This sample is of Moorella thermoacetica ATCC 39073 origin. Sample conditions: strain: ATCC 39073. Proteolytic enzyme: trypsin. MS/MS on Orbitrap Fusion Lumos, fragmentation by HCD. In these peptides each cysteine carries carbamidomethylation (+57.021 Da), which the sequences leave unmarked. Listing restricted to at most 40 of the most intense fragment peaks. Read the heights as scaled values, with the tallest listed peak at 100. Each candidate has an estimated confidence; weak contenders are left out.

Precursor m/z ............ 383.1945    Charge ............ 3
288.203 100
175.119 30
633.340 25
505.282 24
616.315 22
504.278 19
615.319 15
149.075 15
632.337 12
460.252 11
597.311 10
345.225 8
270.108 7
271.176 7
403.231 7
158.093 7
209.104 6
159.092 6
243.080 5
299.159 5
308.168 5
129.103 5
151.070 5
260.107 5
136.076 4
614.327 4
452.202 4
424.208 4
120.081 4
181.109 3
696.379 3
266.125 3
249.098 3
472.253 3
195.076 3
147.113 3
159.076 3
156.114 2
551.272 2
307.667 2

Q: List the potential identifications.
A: HAGWVHDAVR
Est. probability: 90%

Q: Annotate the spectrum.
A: y1+ = 175.119; y4+ = 460.252; y5+ = 597.311; y3+ = 345.225; y1-NH3+ = 158.093; b2+ = 209.104; imm(W) = 159.092; y5++ = 299.159; b4+ = 452.202; a4+ = 424.208; a2+ = 181.109; y6+ = 696.379; b3+ = 266.125; b5+ = 551.272